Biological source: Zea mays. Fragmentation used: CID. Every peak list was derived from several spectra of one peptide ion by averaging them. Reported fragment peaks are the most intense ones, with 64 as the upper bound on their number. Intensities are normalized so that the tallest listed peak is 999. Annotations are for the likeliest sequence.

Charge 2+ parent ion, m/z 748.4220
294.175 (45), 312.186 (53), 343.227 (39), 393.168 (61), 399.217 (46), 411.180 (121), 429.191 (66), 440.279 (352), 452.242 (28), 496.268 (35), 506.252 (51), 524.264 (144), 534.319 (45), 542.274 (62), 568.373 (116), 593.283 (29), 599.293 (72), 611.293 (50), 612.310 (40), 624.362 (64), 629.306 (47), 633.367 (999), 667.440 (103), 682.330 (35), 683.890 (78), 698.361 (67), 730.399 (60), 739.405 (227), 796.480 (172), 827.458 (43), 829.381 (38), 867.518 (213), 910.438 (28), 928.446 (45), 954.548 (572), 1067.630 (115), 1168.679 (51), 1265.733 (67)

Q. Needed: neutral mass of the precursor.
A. 1494.829 Da, obtained as 2 × (m/z − 1.00728).

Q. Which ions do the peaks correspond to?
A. 294.175 internal PPV; 312.186 internal PTI; 343.227 y3; 399.217 internal PTIS; 411.180 b4-18; 429.191 b4; 440.279 y4; 524.264 b5-18; 534.319 y10^2; 542.274 b5; 568.373 y5; 599.293 internal PTISAE; 611.293 b6-18; 624.362 y12-18^2; 629.306 b6; 633.367 y12^2; 667.440 y6; 682.330 b7-18; 683.890 y13^2; 739.405 precursor-18^2; 796.480 y7; 829.381 b8; 867.518 y8; 910.438 b9-18; 928.446 b9; 954.548 y9; 1067.630 y10; 1168.679 y11; 1265.733 y12

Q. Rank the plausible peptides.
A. ETPTISAEVKPPVK
Assignment confidence: 0.99
Competing matches: none in contention

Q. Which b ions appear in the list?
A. b4, b5, b6, b8 and b9.

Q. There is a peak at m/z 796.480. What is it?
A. m/z 796.480 = y7; the last 7 residues (EVKPPVK), charge 1+.